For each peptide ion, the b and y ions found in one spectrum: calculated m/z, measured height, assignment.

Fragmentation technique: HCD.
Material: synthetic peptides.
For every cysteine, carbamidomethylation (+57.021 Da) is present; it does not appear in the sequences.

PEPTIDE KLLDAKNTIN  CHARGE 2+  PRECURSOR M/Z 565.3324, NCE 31
133.061	72	y1
242.186	44	b2
355.270	34	b3
442.764	53	b8^2
470.297	56	b4
499.306	31	b9^2
541.334	31	b5
660.367	56	y6
669.429	34	b6
775.394	53	y7
884.520	44	b8
888.479	100	y8
1001.563	62	y9

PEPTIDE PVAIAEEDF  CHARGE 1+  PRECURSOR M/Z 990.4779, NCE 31
166.086	3	y1
197.128	25	b2
268.166	100	b3
281.113	2	y2
381.250	31	b4
410.156	2	y3
452.287	16	b5
539.198	2	y4
581.329	11	b6
610.235	2	y5
710.372	6	b7
723.320	2	y6
794.357	1	y7
825.399	8	b8

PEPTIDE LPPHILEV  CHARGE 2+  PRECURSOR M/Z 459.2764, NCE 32
118.086	58	y1
211.144	39	b2
247.129	20	y2
279.674	23	b5^2
402.734	24	y7^2
445.256	91	b4
473.297	7	y4
558.340	100	b5
610.356	17	y5
671.424	21	b6
707.409	65	y6
800.466	17	b7
804.461	80	y7

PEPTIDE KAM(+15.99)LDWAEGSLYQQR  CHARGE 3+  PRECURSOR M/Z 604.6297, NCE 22
175.119	4	y1
297.653	10	y4^2
303.178	11	y2
347.175	2	b3
354.195	10	y5^2
381.186	3	b6^2
397.711	5	y6^2
416.705	9	b7^2
426.222	12	y7^2
431.236	28	y3
460.259	3	b4
481.226	11	b8^2
490.743	7	y8^2
509.737	11	b9^2
526.262	2	y9^2
553.253	15	b10^2
575.286	7	b5
594.299	100	y4
609.795	3	b11^2
691.326	3	b12^2
707.383	21	y5
755.356	1	b13^2
761.365	17	b6
794.416	13	y6
832.402	29	b7
851.437	31	y7
961.445	14	b8
980.480	11	y8
1018.466	7	b9
1051.517	1	y9
1105.498	13	b10
1218.582	6	b11